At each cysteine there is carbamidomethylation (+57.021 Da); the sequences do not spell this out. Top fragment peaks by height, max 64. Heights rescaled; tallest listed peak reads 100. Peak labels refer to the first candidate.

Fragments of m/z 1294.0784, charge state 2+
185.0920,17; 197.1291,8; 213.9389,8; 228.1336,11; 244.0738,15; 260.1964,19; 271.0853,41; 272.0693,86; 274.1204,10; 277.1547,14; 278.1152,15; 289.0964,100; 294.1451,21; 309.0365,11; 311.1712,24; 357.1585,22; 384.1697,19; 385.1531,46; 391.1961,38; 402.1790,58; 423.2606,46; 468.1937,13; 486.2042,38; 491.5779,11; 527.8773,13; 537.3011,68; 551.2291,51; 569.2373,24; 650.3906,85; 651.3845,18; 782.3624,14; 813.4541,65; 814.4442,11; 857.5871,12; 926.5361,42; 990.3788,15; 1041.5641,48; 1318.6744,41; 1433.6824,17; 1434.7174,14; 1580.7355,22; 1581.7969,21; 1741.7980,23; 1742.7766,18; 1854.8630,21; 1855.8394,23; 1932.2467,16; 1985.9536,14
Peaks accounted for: 228.1336 -> int(LN), 260.1964 -> y2, 271.0853 -> b2-H2O, 272.0693 -> b2-NH3, 274.1204 -> int(CI), 277.1547 -> int(LY), 278.1152 -> int(NY), 289.0964 -> b2, 384.1697 -> b3-H2O, 385.1531 -> b3-NH3, 391.1961 -> int(YLN), 402.1790 -> b3, 423.2606 -> y3, 486.2042 -> b4-NH3, 537.3011 -> y4, 650.3906 -> y5, 782.3624 -> y12-NH3(2+), 813.4541 -> y6, 926.5361 -> y7, 990.3788 -> b8-NH3, 1041.5641 -> y8, 1318.6744 -> y10, 1433.6824 -> y11, 1580.7355 -> y12, 1854.8630 -> y14
Leading candidate: QCITTENCFDNYDLYLNYIK [near certain, 99%]
Formula: C114H167N27O38S2 | Calculated mass: 2586.1407 Da | Bonds covered: 13 of 19 | Order not shown by the fragments: Q1-C2, T4-E6, N7-C8, N11-Y12, I19-K20

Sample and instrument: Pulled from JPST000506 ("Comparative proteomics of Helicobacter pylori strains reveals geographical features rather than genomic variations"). enzyme=trypsin.